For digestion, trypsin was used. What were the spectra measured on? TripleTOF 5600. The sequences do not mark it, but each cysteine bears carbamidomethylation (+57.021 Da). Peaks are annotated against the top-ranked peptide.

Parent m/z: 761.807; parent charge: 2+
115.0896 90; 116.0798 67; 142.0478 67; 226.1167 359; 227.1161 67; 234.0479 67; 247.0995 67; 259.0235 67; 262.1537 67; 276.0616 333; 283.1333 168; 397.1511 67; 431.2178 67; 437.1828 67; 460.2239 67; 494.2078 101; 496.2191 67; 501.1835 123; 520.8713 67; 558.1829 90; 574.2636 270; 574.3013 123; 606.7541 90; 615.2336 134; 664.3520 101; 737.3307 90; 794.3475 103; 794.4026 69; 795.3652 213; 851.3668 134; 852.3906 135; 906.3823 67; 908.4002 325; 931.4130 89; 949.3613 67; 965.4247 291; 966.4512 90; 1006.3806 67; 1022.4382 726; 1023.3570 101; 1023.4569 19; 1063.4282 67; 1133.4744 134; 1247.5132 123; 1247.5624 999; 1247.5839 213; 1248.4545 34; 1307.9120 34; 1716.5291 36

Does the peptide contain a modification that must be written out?
No.

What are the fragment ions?
460.22 -> y(6); 574.26 -> y(8); 737.33 -> y(9); 794.35 -> y(10); 851.37 -> y(11); 908.40 -> y(12); 965.42 -> y(13); 1022.44 -> y(14); 1247.56 -> y(16); 276.06 -> b(2); 501.18 -> b(4); 949.36 -> b(10); 1006.38 -> b(11); 1133.47 -> y(15)-NH3; 226.12 -> int(PQ)

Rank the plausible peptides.
DCPQGGGGGYGGGGGGGR
Probability: 99%

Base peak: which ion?
The signal at m/z 1247.5624 corresponds to y(16), namely the last 16 residues (PQGGGGGYGGGGGGGR), charge 1+.

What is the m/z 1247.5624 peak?
Peak m/z 1247.5624 -> y(16): the last 16 residues (PQGGGGGYGGGGGGGR), charge 1+.

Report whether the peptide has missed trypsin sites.
Zero.

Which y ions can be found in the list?
y6, y8, y9, y10, y11, y12, y13, y14 and y16.